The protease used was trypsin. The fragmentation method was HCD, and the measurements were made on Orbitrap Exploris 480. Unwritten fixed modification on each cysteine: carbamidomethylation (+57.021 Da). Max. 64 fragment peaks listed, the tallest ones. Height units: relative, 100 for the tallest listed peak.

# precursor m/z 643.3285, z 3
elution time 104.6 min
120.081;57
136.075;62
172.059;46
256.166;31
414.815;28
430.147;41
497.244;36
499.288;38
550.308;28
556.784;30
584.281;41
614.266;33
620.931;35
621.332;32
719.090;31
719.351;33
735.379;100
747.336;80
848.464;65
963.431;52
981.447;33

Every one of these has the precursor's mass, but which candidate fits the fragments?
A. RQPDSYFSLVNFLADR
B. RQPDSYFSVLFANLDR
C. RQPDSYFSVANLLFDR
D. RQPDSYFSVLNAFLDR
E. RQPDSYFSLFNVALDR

D - RQPDSYFSVLNAFLDR.

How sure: 0.99
Fragment ions:
m/z 120.081: Imm-F
m/z 136.075: Imm-Y
m/z 497.244: b4
m/z 550.308: y4
m/z 584.281: b5
m/z 621.332: y5
m/z 719.351: a6
m/z 735.379: y6
m/z 747.336: b6
m/z 848.464: y7
m/z 963.431: b8-H2O
m/z 981.447: b8